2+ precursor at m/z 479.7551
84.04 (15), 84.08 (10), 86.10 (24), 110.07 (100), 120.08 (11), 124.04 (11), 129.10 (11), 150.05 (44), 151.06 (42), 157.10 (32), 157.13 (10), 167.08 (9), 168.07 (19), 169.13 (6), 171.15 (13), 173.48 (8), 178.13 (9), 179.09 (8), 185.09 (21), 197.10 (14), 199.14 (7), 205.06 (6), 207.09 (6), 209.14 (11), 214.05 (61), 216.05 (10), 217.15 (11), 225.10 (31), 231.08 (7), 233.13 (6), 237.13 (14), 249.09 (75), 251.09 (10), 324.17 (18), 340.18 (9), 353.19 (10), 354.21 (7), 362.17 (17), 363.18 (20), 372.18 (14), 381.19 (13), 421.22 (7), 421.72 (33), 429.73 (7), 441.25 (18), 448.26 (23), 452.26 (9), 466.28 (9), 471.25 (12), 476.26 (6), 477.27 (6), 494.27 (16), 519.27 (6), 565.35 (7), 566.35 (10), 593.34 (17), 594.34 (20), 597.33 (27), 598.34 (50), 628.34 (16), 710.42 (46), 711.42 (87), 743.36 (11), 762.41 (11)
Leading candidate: TM[Oxidation]LGVSHVV (99%)
Modifications: oxidation on M2
Calculated mass: 957.4954 Da
Share of listed intensity explained: 32%
Cleavages seen: 6 of 8
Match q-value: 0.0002
Protein: Actin-like protein 6A (ACTL6A, O96019)
Neutral mass: 957.496 Da
Stretches of unproven order: T1-M2, G4-V5
Fragment assignments:
  86.10 immonium L/I
  110.07 immonium H
  185.09 b_2-CH4SO
  199.14 y_2-H2O
  217.15 y_2
  231.08 b_2-H2O
  249.09 b_2
  324.17 internal VSH
  354.21 y_3
  362.17 b_3
  381.19 internal GVSH
  421.22 b_8(2+)
  441.25 y_4
  597.33 y_6
  710.42 y_7

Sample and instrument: The sample analysed here came from Homo sapiens. Conditions of this sample: run type: fraction series; strain: SK-N-MC expressing HLA-A*02:01; material: cells; health: Ewing sarcoma; treatment: interferon gamma; dose: 100 IU/mL; time: 24 h; extract: HLA class I peptides (bb7.2 immunoprecipitation); fraction: 9. No enzymatic digestion preceded the measurement of these peptides. Mass spectrometer: Orbitrap Fusion. Fragmentation method: HCD.